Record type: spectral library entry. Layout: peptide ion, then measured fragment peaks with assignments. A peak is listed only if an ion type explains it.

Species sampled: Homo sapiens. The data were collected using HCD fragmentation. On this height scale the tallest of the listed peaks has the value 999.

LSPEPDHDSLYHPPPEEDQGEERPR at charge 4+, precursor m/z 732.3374
110.072|89 Imm-H;
314.135|40 internal SPE;
436.224|155 y7^2;
480.225|186 y12^3;
512.574|427 y13^3;
558.260|42 y9^2;
671.305|197 y11^2;
682.305|268 y23^4;
682.560|256 y23^4 M+1;
704.064|417 y24^4;
704.312|378 y24^4 M+1;
711.315|91 y12-NH3^2;
719.831|261 y12^2;
768.358|999 y13^2;
834.041|640 y21^3;
836.890|94 y14^2;
877.050|39 y22^3;
909.411|249 y23^3;
938.419|318 y24^3;
1018.479|100 y17^2;
1075.987|40 y18^2;
1250.556|83 y21^2;
1315.104|38 y22^2
Match confidence: 99%

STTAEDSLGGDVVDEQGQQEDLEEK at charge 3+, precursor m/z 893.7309
129.102|130 y1-H2O;
130.086|122 y1-NH3;
147.113|234 y1;
173.092|55 internal TA;
186.088|112 internal QG;
215.103|131 internal DV;
217.082|103 internal ED-CO;
240.098|180 internal EQ-H2O;
245.078|264 internal ED;
258.108|58 internal EQ;
258.145|280 y2-H2O;
272.124|350 b3-H2O;
276.156|416 y2;
329.146|201 internal GGDV;
343.161|322 b4-H2O;
361.173|133 b4;
373.134|185 internal DEQ;
387.189|272 y3-H2O;
405.197|216 y3;
417.162|107 internal TAED;
472.202|181 b5-H2O;
490.217|140 b5;
518.282|352 y4;
602.275|120 y10^2;
605.244|100 b6;
633.308|444 y5;
674.266|169 b7-H2O;
692.276|116 b7;
744.340|56 y6-H2O;
745.332|110 y6-NH3;
762.351|351 y6;
765.322|56 y13-NH3^2;
787.346|138 b8-H2O;
805.357|57 b8;
872.399|127 y7-H2O;
873.388|248 y7-NH3;
890.414|393 y7;
1001.445|117 y8-NH3;
1016.420|112 b11-H2O;
1018.467|134 y8;
1034.423|298 b11;
1057.473|57 y9-H2O;
1058.468|139 y9-NH3;
1075.491|999 y9;
1115.499|147 b12-H2O;
1133.487|196 b12;
1186.525|188 y10-NH3;
1203.561|217 y10;
1332.596|57 y11;
1447.622|315 y12;
1546.678|110 y13
Match confidence: 99%

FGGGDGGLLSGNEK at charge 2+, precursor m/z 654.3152
102.056|57 Imm-E;
120.081|612 Imm-F;
129.102|88 y1-H2O;
147.113|195 y1;
177.102|999 a2;
201.123|61 internal LS;
205.097|343 b2;
230.077|59 internal GGD;
262.119|64 b3;
319.141|49 b4;
429.213|55 y4-H2O;
447.220|177 y4;
534.252|575 y5;
552.271|51 y12^2;
647.335|512 y6;
760.419|64 y7;
817.435|232 y8;
874.462|396 y9;
1046.509|241 y11;
1103.533|296 y12
Match confidence: 99%